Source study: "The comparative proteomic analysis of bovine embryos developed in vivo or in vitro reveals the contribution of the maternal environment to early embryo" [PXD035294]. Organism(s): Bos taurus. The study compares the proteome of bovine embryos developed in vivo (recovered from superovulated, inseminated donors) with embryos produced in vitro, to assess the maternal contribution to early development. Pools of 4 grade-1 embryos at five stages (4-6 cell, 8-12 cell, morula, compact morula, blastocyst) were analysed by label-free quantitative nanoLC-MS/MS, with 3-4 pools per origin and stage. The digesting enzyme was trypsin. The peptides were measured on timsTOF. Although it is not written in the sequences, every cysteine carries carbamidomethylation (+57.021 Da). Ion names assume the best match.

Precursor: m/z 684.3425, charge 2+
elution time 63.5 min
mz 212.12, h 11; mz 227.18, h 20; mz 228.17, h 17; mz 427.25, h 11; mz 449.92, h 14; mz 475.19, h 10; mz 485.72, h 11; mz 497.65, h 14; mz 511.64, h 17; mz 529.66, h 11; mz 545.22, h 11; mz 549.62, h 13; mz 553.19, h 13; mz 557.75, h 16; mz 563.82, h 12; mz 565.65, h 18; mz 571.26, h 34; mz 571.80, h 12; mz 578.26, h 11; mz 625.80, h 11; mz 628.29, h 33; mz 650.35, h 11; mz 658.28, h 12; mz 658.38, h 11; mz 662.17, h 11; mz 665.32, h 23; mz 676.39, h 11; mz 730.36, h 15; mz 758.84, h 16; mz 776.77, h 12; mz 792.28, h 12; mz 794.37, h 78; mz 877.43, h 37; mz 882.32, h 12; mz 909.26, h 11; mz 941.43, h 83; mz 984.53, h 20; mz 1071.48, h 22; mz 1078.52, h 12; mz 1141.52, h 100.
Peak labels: y5 at 665.32, y6 +E at 794.37, y7 +F at 941.43, y9 +AE at 1141.52, y9++ at 571.26, b2 +IL at 227.18, b4 +AE at 427.25
Best candidate: ILAEFEM(ox)TLER
ID confidence: fairly confident, 90%
Modifications: oxidation on M7 | Elemental formula: C60H98N14O20S | Monoisotopic mass: 1366.6803 Da | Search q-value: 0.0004 | Neutral mass: 1366.670 Da | Order taken from the database: A3-E4, M7-R11